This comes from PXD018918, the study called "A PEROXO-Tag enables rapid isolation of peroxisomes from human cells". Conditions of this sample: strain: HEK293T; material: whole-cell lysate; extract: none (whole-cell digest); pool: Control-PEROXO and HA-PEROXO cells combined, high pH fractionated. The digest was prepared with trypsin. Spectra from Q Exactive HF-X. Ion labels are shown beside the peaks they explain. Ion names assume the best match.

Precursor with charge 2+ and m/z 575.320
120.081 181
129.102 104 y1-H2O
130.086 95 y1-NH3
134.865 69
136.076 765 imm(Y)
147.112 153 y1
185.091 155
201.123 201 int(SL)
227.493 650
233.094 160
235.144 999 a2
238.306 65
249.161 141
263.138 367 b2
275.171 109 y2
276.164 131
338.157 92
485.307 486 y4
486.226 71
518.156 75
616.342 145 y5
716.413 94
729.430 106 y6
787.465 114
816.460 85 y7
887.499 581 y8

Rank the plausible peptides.
YVASLMPLQK (0.99)

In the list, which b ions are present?
b2.